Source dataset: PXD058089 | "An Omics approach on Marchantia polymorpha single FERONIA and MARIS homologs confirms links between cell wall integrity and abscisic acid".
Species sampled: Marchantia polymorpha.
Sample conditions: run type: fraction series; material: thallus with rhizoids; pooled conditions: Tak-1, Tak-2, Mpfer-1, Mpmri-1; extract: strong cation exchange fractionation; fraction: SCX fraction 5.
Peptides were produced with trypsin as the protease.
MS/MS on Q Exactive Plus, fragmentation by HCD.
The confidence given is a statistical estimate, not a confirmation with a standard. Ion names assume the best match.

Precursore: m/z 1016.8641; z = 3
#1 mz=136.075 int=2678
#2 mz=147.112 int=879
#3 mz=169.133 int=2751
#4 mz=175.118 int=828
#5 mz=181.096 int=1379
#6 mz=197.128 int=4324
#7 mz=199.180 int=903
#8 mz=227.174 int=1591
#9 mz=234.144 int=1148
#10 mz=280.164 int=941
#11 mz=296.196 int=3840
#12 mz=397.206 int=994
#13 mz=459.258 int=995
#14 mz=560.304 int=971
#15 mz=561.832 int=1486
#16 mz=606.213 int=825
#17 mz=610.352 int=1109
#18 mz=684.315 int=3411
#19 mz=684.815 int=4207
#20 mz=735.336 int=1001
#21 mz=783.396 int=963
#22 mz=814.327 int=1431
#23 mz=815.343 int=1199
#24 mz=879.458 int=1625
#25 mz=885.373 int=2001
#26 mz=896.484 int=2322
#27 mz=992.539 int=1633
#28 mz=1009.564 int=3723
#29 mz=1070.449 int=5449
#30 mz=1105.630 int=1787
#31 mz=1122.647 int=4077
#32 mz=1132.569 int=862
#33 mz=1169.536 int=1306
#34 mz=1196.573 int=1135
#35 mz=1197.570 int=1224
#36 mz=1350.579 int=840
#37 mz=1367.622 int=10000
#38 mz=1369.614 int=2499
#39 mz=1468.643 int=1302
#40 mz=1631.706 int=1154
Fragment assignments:
1367.622: y(12)
1070.449: y(9)
197.128: int PV
684.815: y(12) 2+ isotope
1122.647: b(10)
296.196: int PVV
1009.564: b(9)
684.315: y(12) 2+
169.133: int PV-CO
136.075: imm. Y
896.484: b(8)
885.373: y(7)
1105.630: b(10)-NH3
992.539: b(9)-NH3
879.458: b(8)-NH3
227.174: b(2)
234.144: y(2)
459.258: int PVVY
397.206: y(3)
560.304: int PVVYT
199.180: a(2)
147.112: y(1)
1132.569: y(20)-H2O 2+
Shortlist:
#1 LLINNAQELLPVVYTPTVGQAC[+57.0215]QEYSK, 0.99
Precursor error: +2.2 ppm
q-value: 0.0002
Measured neutral mass: 3047.570 Da